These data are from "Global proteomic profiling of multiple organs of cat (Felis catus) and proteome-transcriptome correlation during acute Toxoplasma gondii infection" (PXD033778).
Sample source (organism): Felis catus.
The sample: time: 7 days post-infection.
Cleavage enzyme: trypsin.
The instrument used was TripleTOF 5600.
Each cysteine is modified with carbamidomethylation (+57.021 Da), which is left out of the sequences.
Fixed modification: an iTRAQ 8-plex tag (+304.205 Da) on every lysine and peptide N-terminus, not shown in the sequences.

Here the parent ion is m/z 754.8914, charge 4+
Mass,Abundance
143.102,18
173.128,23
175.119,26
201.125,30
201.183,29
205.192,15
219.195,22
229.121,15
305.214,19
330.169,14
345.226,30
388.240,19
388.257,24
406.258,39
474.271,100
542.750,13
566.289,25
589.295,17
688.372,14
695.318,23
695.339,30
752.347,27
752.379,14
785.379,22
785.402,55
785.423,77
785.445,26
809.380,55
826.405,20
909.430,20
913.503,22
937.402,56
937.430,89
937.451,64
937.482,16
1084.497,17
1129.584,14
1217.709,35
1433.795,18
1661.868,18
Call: TCEGGQFATVEVTDKPVDEGLR
Assignment confidence: 0.99
Chemical formula: C115[13C]14H210N34[15N]2O44S | Calculated mass: 3015.5433 Da | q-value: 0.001 | From protein: Heme-binding protein 1 (HEBP1, A0ABI7ZAW6) | Protein's organism: Felis catus | Order not shown by the fragments: A8-V10, E11-V12, T13-D14, G20-L21
Annotation:
- internal-TV-CO, 173.128
- y1, 175.119
- internal-TV, 201.125
- y4-NH3^2, 229.121
- cleaved tag, 305.214
- y3, 345.226
- b1, 406.258
- y4, 474.271
- b2, 566.289
- y5, 589.295
- y6, 688.372
- b3, 695.339
- b4, 752.347
- y7, 785.423
- b5, 809.380
- b6, 937.430
- b7, 1084.497
- y8, 1217.709
- y10, 1433.795
- y12, 1661.868